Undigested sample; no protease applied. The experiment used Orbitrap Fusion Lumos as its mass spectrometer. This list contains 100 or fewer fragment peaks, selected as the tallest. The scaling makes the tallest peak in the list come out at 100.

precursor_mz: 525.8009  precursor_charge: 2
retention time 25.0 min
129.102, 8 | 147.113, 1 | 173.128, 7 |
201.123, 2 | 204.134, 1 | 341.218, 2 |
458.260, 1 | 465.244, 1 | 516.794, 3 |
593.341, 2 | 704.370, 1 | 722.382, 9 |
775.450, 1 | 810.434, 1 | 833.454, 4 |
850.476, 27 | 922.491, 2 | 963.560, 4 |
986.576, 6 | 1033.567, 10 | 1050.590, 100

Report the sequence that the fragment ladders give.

A neutral mass of 1049.587 Da follows from the precursor at m/z 525.8009 with charge 2+.

In the y series, reading runs from the C-terminus and begins at water plus a proton (19.018):
y1 147.113: +128.095 = K
y2 204.134: +57.021 = G
y4 465.244: +261.110 = a gap, perhaps F + N
y5 593.341: +128.097 = K
y6 722.382: +129.041 = E
y7 850.476: +128.094 = K
y8 963.560: +113.084 = L/I
Going from the last y ion to the whole peptide (MH+): 87.03 = S

Reading the b ions from the N-terminus, with a proton (1.007) as the start:
b2 201.123: +200.116 = a gap, perhaps L/I + S, or T + V
b4 458.260: +257.137 = a gap, perhaps E + K, or R + T

Reading, N- to C-terminus: SLKEK(261.110 Da)GK (unresolved stretches are given as masses). Any L could be I.

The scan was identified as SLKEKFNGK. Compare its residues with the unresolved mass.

FN weighs 261.111, for the gap of 261.110.
Its calculated mass is 1049.587 Da, and the precursor gives 1049.587.

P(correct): 99%
Matched peaks:
| m/z | ion |
|---|---|
| 129.102 | y1-H2O |
| 147.113 | y1 |
| 173.128 | a2 |
| 201.123 | b2 |
| 204.134 | y2 |
| 458.260 | b4 |
| 465.244 | y4 |
| 516.794 | prec-H2O 2+ |
| 593.341 | y5 |
| 704.370 | y6-H2O |
| 722.382 | y6 |
| 833.454 | y7-NH3 |
| 850.476 | y7 |
| 963.560 | y8 |
| 1050.590 | prec |